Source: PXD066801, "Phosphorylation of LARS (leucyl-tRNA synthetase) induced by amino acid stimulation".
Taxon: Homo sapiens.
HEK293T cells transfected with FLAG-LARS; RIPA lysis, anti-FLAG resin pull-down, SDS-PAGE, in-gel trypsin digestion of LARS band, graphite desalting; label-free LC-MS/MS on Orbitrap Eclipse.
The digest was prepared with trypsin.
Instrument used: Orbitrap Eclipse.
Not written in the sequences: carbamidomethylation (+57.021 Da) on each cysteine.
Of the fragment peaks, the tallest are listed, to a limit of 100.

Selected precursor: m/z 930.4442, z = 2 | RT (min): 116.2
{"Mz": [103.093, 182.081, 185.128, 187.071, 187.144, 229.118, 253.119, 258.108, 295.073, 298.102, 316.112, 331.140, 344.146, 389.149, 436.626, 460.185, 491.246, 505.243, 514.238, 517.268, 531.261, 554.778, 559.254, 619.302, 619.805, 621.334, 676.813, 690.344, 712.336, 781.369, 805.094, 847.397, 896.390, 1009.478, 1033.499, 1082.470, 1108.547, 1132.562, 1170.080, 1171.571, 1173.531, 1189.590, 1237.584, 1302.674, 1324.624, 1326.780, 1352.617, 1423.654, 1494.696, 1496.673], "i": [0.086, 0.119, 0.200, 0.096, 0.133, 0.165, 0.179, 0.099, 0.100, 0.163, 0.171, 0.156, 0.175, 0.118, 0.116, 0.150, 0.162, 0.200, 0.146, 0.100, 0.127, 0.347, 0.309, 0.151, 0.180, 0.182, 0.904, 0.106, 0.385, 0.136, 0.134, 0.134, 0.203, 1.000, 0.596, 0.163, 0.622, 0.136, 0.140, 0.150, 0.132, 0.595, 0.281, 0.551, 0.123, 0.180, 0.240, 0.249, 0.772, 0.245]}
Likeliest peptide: ADIIHACDIVEDAAIAY
ID confidence: firm, 99%
Chemical formula: C81H126N20O28S
Monoisotopic mass: 1858.8771 Da
Precursor mass error: -1.8 ppm
Intensity explained: 62%
Bonds covered: 12 of 16
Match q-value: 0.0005
Protein: Phenylalanine--tRNA ligase beta subunit (FARSB, Q9NSD9)
Location: 356-372
Taxon: Homo sapiens
Peptide ends: one end was not made by the enzyme
Order not fixed by the main ion series: A1-D2, I3-A6
Matched peaks:
y1+ +Y 182.081
y2+ +A 253.119
b2+ +AD 187.071
b6+ 621.334
b7+ +C 781.369
b8+ +D 896.390
b9+ +I 1009.478
b9++ 505.243
b10+ +V 1108.547
b10++ 554.778
b11+ +E 1237.584
b11++ 619.302
b12+ +D 1352.617
b12++ 676.813
b13+ +A 1423.654
b13++ 712.336
b14+ +A 1494.696
a12+ 1324.624
int. AI 185.128
int. DI 229.118
int. DAA 258.108
int. EDA-H2O 298.102
int. EDA 316.112
int. VED 344.146
int. CDI 389.149
int. ACDI 460.185
b11++ 13C 619.805